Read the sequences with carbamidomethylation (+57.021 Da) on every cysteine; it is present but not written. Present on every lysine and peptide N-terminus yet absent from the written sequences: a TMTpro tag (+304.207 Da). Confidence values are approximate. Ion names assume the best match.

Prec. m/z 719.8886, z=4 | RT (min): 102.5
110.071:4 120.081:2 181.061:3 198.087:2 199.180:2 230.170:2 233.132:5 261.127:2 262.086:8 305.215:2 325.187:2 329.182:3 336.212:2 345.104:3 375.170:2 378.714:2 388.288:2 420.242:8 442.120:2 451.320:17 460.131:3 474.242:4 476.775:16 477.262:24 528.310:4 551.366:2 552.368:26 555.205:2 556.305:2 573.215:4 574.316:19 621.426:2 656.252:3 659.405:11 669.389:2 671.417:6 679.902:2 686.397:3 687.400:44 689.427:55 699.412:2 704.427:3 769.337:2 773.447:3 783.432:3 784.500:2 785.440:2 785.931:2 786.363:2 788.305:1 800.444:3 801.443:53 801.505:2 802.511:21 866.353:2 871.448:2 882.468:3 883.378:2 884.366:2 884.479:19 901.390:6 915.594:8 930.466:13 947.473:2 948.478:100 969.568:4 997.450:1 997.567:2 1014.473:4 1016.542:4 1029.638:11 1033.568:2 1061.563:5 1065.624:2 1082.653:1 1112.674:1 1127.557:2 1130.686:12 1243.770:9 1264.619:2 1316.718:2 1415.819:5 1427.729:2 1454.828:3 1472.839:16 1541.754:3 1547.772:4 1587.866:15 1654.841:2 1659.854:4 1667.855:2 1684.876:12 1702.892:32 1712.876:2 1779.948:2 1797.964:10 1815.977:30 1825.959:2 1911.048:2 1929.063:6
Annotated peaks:
| m/z | ion |
|---|---|
| 110.071 | imm H |
| 233.132 | int M[Oxidation]I-CO |
| 261.127 | int M[Oxidation]I |
| 262.086 | int NM[Oxidation] |
| 305.215 | intact tag |
| 325.187 | int PLN |
| 329.182 | int LTN |
| 336.212 | y3-H2O^2 |
| 345.104 | int DDGG |
| 375.170 | int LNM[Oxidation] |
| 420.242 | b1 |
| 451.320 | y1 |
| 477.262 | b2 |
| 552.368 | y2 |
| 556.305 | b3-H2O |
| 574.316 | b3 |
| 659.405 | a4 |
| 669.389 | b4-H2O |
| 671.417 | y3-H2O |
| 679.902 | y9^2 |
| 687.400 | b4 |
| 689.427 | y3 |
| 699.412 | y10-H2O^2 |
| 773.447 | a5 |
| 783.432 | b5-H2O |
| 784.500 | y4-H2O |
| 785.931 | y12-NH3^2 |
| 801.443 | b5 |
| 802.511 | y4 |
| 884.479 | b6-CH4SO |
| 915.594 | y5 |
| 930.466 | b6-H2O |
| 948.478 | b6 |
| 997.567 | b7-CH4SO |
| 1029.638 | y6 |
| 1033.568 | a7 |
| 1061.563 | b7 |
| 1112.674 | y7-H2O |
| 1130.686 | y7 |
| 1243.770 | y8 |
| 1415.819 | y10 |
| 1454.828 | y11-H2O |
| 1472.839 | y11 |
| 1587.866 | y12 |
| 1684.876 | y13-H2O |
| 1702.892 | y13 |
| 1797.964 | y14-H2O |
| 1815.977 | y14 |
| 1911.048 | y15-H2O |
| 1929.063 | y15 |
Top hit: DGPLNM[Oxidation]ILDDGGDLTNLIHTK - 99%
Mods: oxidation on M6; Molecular formula: C112[13C]14H208N28[15N]4O41S; Protein: Adenosylhomocysteinase (Ahcy, P10760); Residues: 122-142; Organism: Rattus norvegicus; Order not fixed by the main ion series: none

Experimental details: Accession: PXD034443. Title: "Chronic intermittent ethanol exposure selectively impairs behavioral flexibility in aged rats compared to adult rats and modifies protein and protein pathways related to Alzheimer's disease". The sample under study is from Rattus norvegicus. Protease used: trypsin. The instrument was Q Exactive HF.